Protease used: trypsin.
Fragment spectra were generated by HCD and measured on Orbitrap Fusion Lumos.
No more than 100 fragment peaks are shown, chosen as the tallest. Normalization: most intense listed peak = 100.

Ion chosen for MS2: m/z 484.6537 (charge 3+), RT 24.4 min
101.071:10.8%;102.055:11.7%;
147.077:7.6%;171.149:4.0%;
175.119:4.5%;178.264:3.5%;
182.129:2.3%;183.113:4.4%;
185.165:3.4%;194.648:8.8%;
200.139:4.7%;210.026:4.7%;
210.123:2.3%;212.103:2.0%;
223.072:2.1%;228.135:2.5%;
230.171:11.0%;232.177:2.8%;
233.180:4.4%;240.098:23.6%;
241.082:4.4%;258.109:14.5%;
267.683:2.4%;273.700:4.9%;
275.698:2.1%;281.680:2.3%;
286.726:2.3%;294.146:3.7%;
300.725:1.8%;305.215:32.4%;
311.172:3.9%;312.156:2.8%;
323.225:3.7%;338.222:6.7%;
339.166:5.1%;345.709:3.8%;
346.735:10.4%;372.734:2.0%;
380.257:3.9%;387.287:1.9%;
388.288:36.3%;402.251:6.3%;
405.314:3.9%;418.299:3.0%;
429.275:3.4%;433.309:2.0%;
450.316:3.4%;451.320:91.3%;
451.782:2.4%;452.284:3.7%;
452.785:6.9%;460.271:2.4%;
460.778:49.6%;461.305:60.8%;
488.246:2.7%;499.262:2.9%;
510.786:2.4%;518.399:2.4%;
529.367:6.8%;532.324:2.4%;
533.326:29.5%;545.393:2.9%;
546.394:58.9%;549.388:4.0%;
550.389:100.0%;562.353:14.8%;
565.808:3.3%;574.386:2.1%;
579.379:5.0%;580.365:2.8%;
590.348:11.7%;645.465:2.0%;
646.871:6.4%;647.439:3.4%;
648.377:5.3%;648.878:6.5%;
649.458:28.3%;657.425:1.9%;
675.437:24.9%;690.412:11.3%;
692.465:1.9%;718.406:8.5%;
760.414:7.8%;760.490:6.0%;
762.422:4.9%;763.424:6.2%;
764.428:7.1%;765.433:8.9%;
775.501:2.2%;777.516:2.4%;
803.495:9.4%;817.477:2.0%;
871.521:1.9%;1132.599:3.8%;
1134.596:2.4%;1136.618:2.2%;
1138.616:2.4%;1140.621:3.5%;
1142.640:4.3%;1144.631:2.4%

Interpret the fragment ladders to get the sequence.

Neutral precursor mass: 1450.939 Da, from m/z 484.6537 at charge 3+.

y ions in order from the C-terminus, measured from water plus a proton (19.018):
y1 451.320: +432.302 = K(+304.21)
y2 550.389: +99.069 = V
y3 649.458: +99.069 = V
y4 777.516: +128.058 = Q
MH+ - last y ion: 674.43 = residues left unassigned

Starting from a proton (1.007), the b series reads from the N-terminus:
b2 546.394: +545.387 = possibly K(+304.21) + L/I
b3 675.437: +129.043 = E
b4 803.495: +128.058 = Q
From the last b ion to the whole peptide (MH+, less water): 630.44 = residues left unassigned

That gives [gap 545.387]EQVVK(tmtpro); these steps do not settle the rest.

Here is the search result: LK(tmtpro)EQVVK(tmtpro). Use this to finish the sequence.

The gap of 545.387 is LK(tmtpro), calculated 545.386.
The whole peptide comes to 1450.937 Da, against 1450.939 measured.

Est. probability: 90%
Identified fragments: 451.320 is y1; 550.389 is y2; 275.698 is y2^2+; 649.458 is y3; 777.516 is y4; 546.394 is b2; 273.700 is b2^2+; 675.437 is b3; 338.222 is b3^2+; 803.495 is b4; 402.251 is b4^2+; 451.782 is b5^2+; 433.309 is y1-18; 760.490 is y4-17; 529.367 is b2-17; 657.425 is b3-18; 518.399 is a2; 647.439 is a3; 775.501 is a4; 690.412 is int(K(tmtpro)EQ); 101.071 is immonium Q; 102.055 is immonium E; 305.215 is cleaved tag